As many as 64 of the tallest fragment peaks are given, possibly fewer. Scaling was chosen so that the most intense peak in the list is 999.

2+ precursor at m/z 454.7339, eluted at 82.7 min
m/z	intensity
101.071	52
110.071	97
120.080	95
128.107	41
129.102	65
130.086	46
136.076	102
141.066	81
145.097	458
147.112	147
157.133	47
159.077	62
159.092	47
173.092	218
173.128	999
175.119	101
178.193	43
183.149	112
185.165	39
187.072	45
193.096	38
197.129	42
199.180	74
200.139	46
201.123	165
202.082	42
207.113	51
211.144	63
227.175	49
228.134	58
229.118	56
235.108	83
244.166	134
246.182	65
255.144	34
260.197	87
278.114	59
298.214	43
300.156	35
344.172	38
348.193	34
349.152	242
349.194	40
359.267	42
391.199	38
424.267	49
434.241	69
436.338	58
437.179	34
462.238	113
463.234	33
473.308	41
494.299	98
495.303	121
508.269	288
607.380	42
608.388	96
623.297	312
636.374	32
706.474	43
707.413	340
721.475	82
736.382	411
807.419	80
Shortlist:
#1 TALDFWR [confident, 99%]
Chemical formula: C43H61N11O11
Monoisotopic mass: 907.4552 Da
Error: -2.1 ppm
Bonds covered: 5 of 6
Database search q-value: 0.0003
Neutral mass: 907.453 Da
Residues whose order the peaks leave open: F5-W6
Annotation:
120.080 → imm. F
145.097 → a2
159.092 → imm. W
173.092 → b2
175.119 → y1
300.156 → ALD internal
344.172 → y2-NH3
508.269 → y3
623.297 → y4
736.382 → y5
807.419 → y6

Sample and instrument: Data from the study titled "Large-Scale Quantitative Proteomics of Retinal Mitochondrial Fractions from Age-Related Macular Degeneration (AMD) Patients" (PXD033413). This sample is of Homo sapiens origin. Conditions of this sample: material: retinal pigment epithelium, organelle-enriched fraction; clinical group: no AMD (Minnesota Grading System stage 1). Proteolysis was carried out with trypsin. Recorded on Orbitrap Fusion Lumos.